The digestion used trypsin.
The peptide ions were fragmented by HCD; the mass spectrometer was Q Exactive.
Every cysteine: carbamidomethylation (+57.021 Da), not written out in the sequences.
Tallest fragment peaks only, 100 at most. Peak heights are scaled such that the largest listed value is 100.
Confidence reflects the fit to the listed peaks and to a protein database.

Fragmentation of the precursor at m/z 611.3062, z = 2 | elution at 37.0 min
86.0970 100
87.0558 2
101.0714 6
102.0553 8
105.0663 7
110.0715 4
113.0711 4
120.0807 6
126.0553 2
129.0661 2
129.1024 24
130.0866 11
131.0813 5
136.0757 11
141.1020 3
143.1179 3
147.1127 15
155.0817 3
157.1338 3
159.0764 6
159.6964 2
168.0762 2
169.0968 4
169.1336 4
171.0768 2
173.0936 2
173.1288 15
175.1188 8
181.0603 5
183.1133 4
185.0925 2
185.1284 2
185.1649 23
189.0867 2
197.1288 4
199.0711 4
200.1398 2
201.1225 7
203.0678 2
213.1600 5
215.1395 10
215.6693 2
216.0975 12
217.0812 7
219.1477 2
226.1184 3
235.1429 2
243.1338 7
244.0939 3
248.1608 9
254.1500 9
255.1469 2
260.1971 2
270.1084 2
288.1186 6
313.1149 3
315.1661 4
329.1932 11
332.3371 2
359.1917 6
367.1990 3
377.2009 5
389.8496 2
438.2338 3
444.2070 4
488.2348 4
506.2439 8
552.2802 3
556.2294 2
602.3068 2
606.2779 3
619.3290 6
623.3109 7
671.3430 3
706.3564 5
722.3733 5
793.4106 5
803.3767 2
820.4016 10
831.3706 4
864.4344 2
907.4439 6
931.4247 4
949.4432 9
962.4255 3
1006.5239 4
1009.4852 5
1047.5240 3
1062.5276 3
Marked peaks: imm(L/I) (86.0970); imm(N) (87.0558); imm(Q) (101.0714); y1-18 (129.1024); y1-17 (130.0866); y1 (147.1127); b2-17 (199.0711); b2 (216.0975); y2 (260.1971); b3 (315.1661); parent-18^2 (602.3068); y6 (793.4106); a7 (803.3767); b7 (831.3706); y7 (907.4439); b8 (962.4255); y8 (1006.5239)
Candidate: SQVNMRDMLK [likely, 80%]
Observed mass: 1220.598 Da